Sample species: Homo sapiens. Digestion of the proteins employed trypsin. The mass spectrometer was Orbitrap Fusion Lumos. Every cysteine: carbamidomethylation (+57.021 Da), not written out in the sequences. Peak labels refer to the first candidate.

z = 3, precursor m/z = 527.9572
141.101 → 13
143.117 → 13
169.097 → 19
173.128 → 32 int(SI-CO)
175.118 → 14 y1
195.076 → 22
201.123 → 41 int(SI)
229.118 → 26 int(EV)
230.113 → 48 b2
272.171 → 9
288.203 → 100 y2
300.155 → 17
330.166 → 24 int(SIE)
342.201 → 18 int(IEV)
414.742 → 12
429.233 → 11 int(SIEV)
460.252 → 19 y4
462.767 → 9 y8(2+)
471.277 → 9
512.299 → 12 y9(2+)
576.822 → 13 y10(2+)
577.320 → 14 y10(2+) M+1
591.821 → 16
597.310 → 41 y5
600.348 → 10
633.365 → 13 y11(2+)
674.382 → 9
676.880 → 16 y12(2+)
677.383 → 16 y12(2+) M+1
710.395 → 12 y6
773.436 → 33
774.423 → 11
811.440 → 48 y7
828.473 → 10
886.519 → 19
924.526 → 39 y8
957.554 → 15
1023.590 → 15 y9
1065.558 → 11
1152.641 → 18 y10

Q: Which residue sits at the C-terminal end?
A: Arginine, symbol R.

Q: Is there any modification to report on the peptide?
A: Modifications to report: none.

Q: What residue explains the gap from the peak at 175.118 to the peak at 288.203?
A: Between the peaks lies a gap of 113.085, matching leucine or isoleucine (L/I), for which the residue mass is 113.084.

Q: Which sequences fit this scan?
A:
1) TQSIEVLTLHGDIR (prob. 0.99)

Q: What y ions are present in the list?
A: y1, y2, y4, y5, y6, y7, y8, y9, y10, y11 and y12.